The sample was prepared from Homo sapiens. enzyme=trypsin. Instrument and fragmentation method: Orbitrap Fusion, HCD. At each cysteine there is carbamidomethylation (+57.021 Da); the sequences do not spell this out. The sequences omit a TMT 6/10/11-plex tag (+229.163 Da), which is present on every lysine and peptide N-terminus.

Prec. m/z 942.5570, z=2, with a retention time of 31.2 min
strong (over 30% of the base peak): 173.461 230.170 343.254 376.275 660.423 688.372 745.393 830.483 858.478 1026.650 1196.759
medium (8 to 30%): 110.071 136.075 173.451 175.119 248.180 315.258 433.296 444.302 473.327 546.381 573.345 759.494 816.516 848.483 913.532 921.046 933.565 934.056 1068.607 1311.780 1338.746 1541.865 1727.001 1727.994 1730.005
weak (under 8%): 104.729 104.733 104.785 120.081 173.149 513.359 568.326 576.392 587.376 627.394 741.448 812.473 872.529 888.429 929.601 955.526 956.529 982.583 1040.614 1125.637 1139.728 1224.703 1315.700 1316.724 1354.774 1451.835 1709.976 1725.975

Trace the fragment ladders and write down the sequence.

The uncharged mass of the precursor at m/z 942.5570 (2+) is 1883.099 Da.

y series, read from the C-terminus, starting from water plus a proton (19.018):
y1 376.275: +357.257 = K(+229.16)
y2 433.296: +57.021 = G
y3 546.381: +113.085 = L/I
y4 660.423: +114.042 = N
y5 759.494: +99.071 = V
y6 816.516: +57.022 = G
y7 929.601: +113.085 = L/I
y8 1026.650: +97.049 = P
y9 1139.728: +113.078 = L/I
y10 1196.759: +57.031 = G
y11 1311.780: +115.021 = D
y13 1541.865: +230.085 = a gap that may be E + T (this step gives no order)
Delta mass, final y ion to intact peptide (MH+): 342.24 = L/I with the terminal +229.16

From a start of one proton (1.007), the b ions read from the N-terminal end:
b1 343.254: +342.247 = L/I with the terminal +229.16
b2 444.302: +101.048 = T
b3 573.345: +129.043 = E
b4 688.372: +115.027 = D
b5 745.393: +57.021 = G
b6 858.478: +113.085 = L/I
b7 955.526: +97.048 = P
b8 1068.607: +113.081 = L/I
b9 1125.637: +57.030 = G
b10 1224.703: +99.066 = V
b11 1338.746: +114.043 = N
b12 1451.835: +113.089 = L/I
What is left from the last b ion to MH+ less water: 414.26 = a gap that may be G + K(+229.16) (this step gives no order)

The sequence assigned to this spectrum is LTEDGLPLGVNLGK, and its computed mass is 1883.113 Da. Telling L from I takes more than these masses.

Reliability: 0.90
Ions assigned:
intact tag: 230.170
a1: 315.258
b1: 343.254
y1: 376.275
y2: 433.296
b2: 444.302
y3: 546.381
b3: 573.345
y4: 660.423
b4: 688.372
b5: 745.393
y5: 759.494
y6: 816.516
a6: 830.483
b6: 858.478
y7: 929.601
p-H2O++: 933.565
p-NH3++: 934.056
b7: 955.526
b7 M+1: 956.529
y8: 1026.650
a8: 1040.614
b8: 1068.607
b9: 1125.637
y9: 1139.728
y10: 1196.759
b10: 1224.703
y11: 1311.780
b11: 1338.746
b12: 1451.835
y13: 1541.865